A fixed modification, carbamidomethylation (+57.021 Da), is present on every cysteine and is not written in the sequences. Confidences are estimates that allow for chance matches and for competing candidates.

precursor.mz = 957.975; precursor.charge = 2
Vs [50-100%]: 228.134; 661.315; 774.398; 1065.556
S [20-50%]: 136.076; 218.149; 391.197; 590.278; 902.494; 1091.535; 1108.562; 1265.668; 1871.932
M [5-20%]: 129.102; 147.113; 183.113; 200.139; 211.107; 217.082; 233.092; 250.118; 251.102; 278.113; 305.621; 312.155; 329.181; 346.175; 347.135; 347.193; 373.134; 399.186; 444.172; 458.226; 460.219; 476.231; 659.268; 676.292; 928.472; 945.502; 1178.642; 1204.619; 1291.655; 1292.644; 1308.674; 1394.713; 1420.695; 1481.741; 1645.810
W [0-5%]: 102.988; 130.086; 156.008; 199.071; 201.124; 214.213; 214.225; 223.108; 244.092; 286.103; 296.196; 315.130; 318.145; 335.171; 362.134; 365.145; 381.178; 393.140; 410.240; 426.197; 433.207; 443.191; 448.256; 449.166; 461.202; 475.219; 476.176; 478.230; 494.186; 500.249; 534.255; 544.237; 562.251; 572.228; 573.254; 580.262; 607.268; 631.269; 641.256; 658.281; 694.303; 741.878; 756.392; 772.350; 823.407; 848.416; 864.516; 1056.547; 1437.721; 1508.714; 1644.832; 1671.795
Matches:
- INYSESLYK[Carbamyl]LANEEAK (0.90)
Intensity explained: 67% | Bonds covered: 14 of 15 | Protein match: Nebulin (Neb, A0A571BF58) | Species: Mus musculus | Order not fixed by the main ion series: I1-N2
Annotated peaks: y1-H2O (129.102); y1-NH3 (130.086); immonium Y (136.076); y1 (147.113); internal SE-H2O (199.071); a2 (200.139); y2-NH3 (201.124); b2-NH3 (211.107); internal SE (217.082); y2 (218.149); internal YS-CO (223.108); b2 (228.134); internal YS-H2O (233.092); internal NE (244.092); internal NY-CO (250.118); internal YS (251.102); internal NY (278.113); internal ANE (315.130); y3-H2O (329.181); internal YK[Carbamyl] (335.171); internal NYS-H2O (347.135); y3 (347.193); internal NYS (365.145); internal NEE (373.134); b3 (391.197); internal ANEE (444.172); internal LYK[Carbamyl] (448.256); y4-H2O (458.226); b4-H2O (460.219); b4-NH3 (461.202); y4 (476.231); b4 (478.230); internal NYSE (494.186); y5-NH3 (573.254); y5 (590.278); b5 (607.268); y6 (661.315); b6-H2O (676.292); b6 (694.303); y7-H2O (756.392); y7 (774.398); y8-NH3 (928.472); y8 (945.502); y9-NH3 (1091.535); y9 (1108.562); y10-NH3 (1204.619); y11-NH3 (1291.655); y11 (1308.674); y12-NH3 (1420.695); y12 (1437.721)

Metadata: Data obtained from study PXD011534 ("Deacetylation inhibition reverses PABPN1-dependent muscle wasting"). This one is from Mus musculus. Conditions of this sample: genotype: PABPN1 knockdown (shRNA); extract: acetyl-lysine peptide enrichment. The proteins underwent trypsin digestion. The mass spectrometer was Q Exactive.